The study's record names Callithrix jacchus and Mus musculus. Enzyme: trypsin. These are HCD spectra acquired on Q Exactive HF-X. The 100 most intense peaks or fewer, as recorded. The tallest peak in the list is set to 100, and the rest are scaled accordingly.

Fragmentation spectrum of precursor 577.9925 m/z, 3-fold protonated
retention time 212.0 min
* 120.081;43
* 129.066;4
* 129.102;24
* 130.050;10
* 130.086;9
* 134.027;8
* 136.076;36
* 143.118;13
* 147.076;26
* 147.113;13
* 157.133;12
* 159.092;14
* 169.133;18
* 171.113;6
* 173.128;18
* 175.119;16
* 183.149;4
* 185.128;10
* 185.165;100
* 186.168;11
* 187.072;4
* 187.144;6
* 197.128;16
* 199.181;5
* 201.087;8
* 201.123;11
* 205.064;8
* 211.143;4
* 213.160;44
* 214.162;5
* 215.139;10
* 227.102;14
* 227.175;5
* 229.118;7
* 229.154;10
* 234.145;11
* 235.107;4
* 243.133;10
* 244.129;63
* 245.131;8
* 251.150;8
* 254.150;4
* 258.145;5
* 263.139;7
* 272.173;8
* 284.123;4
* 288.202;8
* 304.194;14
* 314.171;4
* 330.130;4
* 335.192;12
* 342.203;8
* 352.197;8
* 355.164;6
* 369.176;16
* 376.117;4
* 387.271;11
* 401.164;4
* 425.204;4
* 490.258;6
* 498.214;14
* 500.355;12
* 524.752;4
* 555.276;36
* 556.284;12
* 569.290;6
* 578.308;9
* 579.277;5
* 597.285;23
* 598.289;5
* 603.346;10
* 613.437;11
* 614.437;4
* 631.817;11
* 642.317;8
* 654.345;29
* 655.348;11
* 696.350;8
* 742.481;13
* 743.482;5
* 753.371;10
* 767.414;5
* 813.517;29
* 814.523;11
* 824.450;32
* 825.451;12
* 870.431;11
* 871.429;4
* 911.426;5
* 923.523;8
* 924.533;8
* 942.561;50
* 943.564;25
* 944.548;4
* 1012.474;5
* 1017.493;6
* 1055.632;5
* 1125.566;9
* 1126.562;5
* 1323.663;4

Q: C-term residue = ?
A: Lysine, written K.

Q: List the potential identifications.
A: VIPVGDEVVGIVGYTSK 90%

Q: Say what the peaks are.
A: y1-H2O (129.102), y1-NH3 (130.086), immonium Y (136.076), y1 (147.113), y3-H2O^2 (159.092), a2 (185.165), a2 iso1 (186.168), b2 (213.160), b2 iso1 (214.162), y2 (234.145), internal PVG (254.150), y3 (335.192), internal PVGD (369.176), internal VGDE (401.164), y5 (555.276), y5 iso1 (556.284), internal PVGDEV (597.285), internal PVGDEV iso1 (598.289), y6 (654.345), y6 iso1 (655.348), y8 (824.450), y8 iso1 (825.451), y9 (923.523), y9 iso1 (924.533)
Probably co-isolated: VLEAELLVLR, 2+, precursor 577.86. Ions: y1 (175.119), y2 (288.202), b3 (342.203), y3 (387.271), y4 (500.355), y5 (613.437), y6 (742.481), y7 (813.517), y8 (942.561)